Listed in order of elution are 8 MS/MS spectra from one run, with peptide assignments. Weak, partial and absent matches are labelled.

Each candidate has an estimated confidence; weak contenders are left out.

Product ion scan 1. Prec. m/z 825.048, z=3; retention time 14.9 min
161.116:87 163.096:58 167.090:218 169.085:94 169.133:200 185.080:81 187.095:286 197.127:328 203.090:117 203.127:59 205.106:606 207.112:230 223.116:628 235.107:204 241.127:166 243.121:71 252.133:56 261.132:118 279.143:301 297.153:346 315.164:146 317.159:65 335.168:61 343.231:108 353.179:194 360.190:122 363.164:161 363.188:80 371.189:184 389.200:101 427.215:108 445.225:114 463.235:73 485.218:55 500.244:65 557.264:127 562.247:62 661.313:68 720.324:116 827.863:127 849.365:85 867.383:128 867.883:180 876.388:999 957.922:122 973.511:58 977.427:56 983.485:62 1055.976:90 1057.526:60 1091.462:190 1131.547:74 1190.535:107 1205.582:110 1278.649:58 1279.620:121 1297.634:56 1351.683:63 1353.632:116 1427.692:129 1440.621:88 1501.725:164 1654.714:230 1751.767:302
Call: YAQPVYPP[Oxidation]TSYVNQEYGHSEK
Est. probability: 0.70
Annotation: {"internal PV-CO": 169.133, "internal PV": 197.127, "a2": 207.112, "b2": 235.107, "internal AQP": 297.153, "a3": 335.168, "internal PVY": 360.190, "b3": 363.164, "y3": 363.188, "y4": 500.244, "y5": 557.264, "internal PP[Oxidation]TSY": 562.247, "internal PP[Oxidation]TSYV": 661.313, "y6": 720.324, "y14 2+": 827.863, "y7": 849.365, "y15-H2O 2+": 867.383, "y15-NH3 2+": 867.883, "y15 2+": 876.388, "y16 2+": 957.922, "y8": 977.427, "b18 2+": 1055.976, "y9": 1091.462, "y10": 1190.535, "y12": 1440.621, "y14": 1654.714, "y15": 1751.767}

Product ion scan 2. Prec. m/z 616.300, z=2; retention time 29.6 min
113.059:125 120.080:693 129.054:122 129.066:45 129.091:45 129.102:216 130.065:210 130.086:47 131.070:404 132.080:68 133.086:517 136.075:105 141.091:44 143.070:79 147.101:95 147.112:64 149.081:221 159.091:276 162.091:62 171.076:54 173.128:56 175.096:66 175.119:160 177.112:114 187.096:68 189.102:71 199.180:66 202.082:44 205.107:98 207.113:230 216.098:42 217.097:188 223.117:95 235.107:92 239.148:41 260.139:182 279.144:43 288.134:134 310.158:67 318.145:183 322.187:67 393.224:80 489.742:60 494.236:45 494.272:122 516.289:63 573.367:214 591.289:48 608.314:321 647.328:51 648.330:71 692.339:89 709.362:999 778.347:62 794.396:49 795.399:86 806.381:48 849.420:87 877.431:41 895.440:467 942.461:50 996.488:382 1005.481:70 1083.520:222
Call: FSTWTNTAFR as its M+1 isotope
Est. probability: 0.99
Annotation: {"immonium F": 120.080, "immonium W": 159.091, "y1": 175.119, "a2": 207.113, "internal TN": 216.098, "b2-H2O": 217.097, "b2": 235.107, "internal TW-CO": 260.139, "internal TW": 288.134, "b3-H2O": 318.145, "y2": 322.187, "y3": 393.224, "y8-H2O 2+": 489.742, "y4": 494.272, "y5-NH3": 591.289, "y5": 608.314, "y6-NH3": 692.339, "y6": 709.362, "y7-H2O": 877.431, "y7": 895.440, "y8": 996.488, "y9": 1083.520}

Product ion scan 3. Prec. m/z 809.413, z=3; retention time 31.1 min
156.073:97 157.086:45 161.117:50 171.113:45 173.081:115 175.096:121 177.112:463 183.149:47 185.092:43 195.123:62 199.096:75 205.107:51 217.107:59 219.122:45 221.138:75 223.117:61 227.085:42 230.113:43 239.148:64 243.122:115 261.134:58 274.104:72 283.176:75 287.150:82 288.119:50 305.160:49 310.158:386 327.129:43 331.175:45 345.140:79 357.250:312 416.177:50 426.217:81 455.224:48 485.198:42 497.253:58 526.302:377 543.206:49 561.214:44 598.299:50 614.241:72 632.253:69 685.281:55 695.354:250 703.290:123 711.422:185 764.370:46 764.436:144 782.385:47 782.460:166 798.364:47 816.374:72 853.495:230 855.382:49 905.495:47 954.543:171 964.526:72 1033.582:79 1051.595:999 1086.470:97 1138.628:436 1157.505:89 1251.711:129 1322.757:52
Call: AASDASEALGSGSALSPTAAK[Biotin]PIK
Est. probability: 0.90
Annotation: {"internal LG": 171.113, "internal SP": 185.092, "b3": 230.113, "internal ASD": 274.104, "internal ASE": 288.119, "b4-H2O": 327.129, "b4": 345.140, "y3": 357.250, "b5": 416.177, "internal AK[Biotin]": 426.217, "b6-H2O": 485.198, "internal AAK[Biotin]": 497.253, "y8 2+": 526.302, "internal TAAK[Biotin]": 598.299, "b7-H2O": 614.241, "b7": 632.253, "b8-H2O": 685.281, "internal PTAAK[Biotin]": 695.354, "b8": 703.290, "y4": 711.422, "y5": 782.460, "b9-H2O": 798.364, "b9": 816.374, "y6": 853.495, "b10-H2O": 855.382, "y7": 954.543, "y8-H2O": 1033.582, "y8": 1051.595, "b13-H2O": 1086.470, "y9": 1138.628, "b14-H2O": 1157.505, "y10": 1251.711, "y11": 1322.757}

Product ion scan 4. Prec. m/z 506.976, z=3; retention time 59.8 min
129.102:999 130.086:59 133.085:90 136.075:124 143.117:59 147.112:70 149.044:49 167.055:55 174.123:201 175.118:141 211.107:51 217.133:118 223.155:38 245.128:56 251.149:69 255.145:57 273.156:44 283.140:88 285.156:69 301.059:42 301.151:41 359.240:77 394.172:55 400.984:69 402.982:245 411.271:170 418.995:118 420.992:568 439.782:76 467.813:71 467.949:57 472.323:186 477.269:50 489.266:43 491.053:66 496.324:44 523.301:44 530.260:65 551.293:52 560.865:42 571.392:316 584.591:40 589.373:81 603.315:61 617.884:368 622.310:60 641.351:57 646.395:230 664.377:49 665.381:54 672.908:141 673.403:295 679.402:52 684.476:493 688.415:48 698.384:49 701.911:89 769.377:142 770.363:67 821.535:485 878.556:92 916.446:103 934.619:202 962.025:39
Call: no confident match

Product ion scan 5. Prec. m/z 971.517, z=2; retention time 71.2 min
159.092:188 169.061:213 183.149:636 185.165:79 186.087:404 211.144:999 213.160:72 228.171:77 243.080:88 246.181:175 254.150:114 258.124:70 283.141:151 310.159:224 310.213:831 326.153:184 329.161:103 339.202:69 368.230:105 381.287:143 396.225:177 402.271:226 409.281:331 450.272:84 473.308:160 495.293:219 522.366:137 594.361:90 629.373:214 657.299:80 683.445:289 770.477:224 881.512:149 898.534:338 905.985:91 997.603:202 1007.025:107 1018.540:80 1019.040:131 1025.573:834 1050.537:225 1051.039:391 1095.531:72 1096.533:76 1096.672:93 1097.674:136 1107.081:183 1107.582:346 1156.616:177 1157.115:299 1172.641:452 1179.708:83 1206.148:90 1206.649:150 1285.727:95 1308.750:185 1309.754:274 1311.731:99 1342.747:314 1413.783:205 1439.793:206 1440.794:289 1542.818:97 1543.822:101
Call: AAWAEAGLFPIADLNNLR
Est. probability: 0.90
Annotation: {"immonium W": 159.092, "b3": 329.161, "y5": 629.373, "b7": 657.299, "y9": 1025.573, "y10": 1172.641, "y11": 1285.727, "y12": 1342.747, "y13": 1413.783, "y14": 1542.818, "y14 13C": 1543.822}

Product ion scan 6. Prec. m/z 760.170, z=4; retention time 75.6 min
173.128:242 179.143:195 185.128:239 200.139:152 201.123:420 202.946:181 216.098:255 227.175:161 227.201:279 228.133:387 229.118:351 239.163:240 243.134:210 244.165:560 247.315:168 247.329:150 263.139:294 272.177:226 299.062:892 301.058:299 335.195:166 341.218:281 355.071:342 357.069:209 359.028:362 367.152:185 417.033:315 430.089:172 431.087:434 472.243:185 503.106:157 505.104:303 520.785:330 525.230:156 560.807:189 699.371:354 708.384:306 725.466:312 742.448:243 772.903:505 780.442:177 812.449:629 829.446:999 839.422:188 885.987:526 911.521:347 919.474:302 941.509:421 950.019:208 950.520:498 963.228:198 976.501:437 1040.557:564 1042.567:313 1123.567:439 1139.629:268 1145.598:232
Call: LDDKNLLVEVQLLESK[Carbamidomethyl]TYHALSNLPK
Est. probability: 0.60
Other contenders: LDDKNLLVEVQLLESKTYH[Carbamidomethyl]ALSNLPK (prob. 0.10)
Same sequence; the site is what is uncertain.
Annotation (first sequence): {"internal AL": 185.128, "internal NL-CO": 200.139, "a2": 201.123, "internal LL": 227.175, "internal NL": 228.133, "b2": 229.118, "internal LE": 243.134, "y2": 244.165, "internal NLL": 341.218, "b4": 472.243, "b9 2+": 520.785, "b6": 699.371, "y12 2+": 708.384, "y7": 742.448, "y13 2+": 772.903, "y20 3+": 780.442, "b7": 812.449, "y14 2+": 829.446, "y15 2+": 885.987, "b8": 911.521, "y16-NH3 2+": 941.509, "y16 2+": 950.019, "b9": 1040.557, "y9": 1042.567, "b10": 1139.629}

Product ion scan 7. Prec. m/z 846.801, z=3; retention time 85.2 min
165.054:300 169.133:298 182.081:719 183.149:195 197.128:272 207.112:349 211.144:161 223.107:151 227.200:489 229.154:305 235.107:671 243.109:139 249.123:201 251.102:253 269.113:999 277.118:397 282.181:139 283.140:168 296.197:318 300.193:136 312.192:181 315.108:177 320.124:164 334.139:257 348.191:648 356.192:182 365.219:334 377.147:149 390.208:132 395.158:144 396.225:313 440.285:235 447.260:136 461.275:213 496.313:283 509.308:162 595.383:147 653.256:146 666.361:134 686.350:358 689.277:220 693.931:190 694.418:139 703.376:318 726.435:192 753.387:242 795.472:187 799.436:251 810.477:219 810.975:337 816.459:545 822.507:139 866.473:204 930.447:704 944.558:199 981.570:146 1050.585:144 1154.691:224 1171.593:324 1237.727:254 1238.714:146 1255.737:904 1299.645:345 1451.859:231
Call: SFLLNQLKPITPVVSLVFEGSSY
Est. probability: 0.99
Annotation: {"internal PV-CO": 169.133, "y1": 182.081, "internal PI-CO": 183.149, "internal PV": 197.128, "a2": 207.112, "internal PI": 211.144, "b2": 235.107, "internal NQ": 243.109, "internal FE-CO": 249.123, "y2-H2O": 251.102, "y2": 269.113, "internal FE": 277.118, "internal VSL-H2O": 282.181, "internal PVV": 296.197, "internal VSL": 300.193, "internal PIT": 312.192, "internal FEG": 334.139, "b3": 348.191, "internal LNQ": 356.192, "y4-H2O": 395.158, "internal KPIT": 440.285, "internal SLVF": 447.260, "b4": 461.275, "internal PVVSL": 496.313, "internal PVVSLV": 595.383, "b6-NH3": 686.350, "y6": 689.277, "b6": 703.376, "b13 2+": 726.435, "b7-NH3": 799.436, "b15-H2O 2+": 810.477, "b15-NH3 2+": 810.975, "b7": 816.459, "b8": 944.558, "b10": 1154.691, "b11-H2O": 1237.727, "b11-NH3": 1238.714, "b11": 1255.737, "b13": 1451.859}

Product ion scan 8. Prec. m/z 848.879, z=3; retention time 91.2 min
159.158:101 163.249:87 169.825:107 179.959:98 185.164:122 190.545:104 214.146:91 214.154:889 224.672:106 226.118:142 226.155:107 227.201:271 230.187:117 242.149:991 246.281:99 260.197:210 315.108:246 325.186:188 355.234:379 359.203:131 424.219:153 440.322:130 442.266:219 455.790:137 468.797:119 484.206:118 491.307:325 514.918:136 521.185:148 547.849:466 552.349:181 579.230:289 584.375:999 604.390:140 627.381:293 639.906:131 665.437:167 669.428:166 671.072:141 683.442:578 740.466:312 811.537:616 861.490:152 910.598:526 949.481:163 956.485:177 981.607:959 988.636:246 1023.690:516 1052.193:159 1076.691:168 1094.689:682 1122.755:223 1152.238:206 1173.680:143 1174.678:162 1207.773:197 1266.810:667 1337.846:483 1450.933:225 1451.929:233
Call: [Carbamidomethyl]-ALLSKGLGLAIIAGSVLVKVPQVLK
Est. probability: 0.70
Annotation: {"a2": 214.154, "internal PQ": 226.118, "b2": 242.149, "y2": 260.197, "internal VPQ": 325.186, "b3": 355.234, "internal VLVK": 440.322, "b4": 442.266, "b9 2+": 455.790, "b10 2+": 491.307, "b11 2+": 547.849, "b5-H2O": 552.349, "y5": 584.375, "b12 2+": 604.390, "b6": 627.381, "b13 2+": 639.906, "y13 2+": 669.428, "y6": 683.442, "b7": 740.466, "y7": 811.537, "y8": 910.598, "b10": 981.607, "y9": 1023.690, "b11": 1094.689, "y10": 1122.755, "y23 2+": 1152.238, "b12": 1207.773, "y12": 1266.810, "y13": 1337.846, "y14": 1450.933, "y14 13C": 1451.929}

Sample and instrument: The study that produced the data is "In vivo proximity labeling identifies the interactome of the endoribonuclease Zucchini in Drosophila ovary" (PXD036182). The sample was sourced from Drosophila melanogaster. Conditions of this sample: material: ovary; extract: streptavidin-enriched biotinylated peptides. Proteolysis: trypsin. Note that the data were acquired on Orbitrap Eclipse with HCD fragmentation.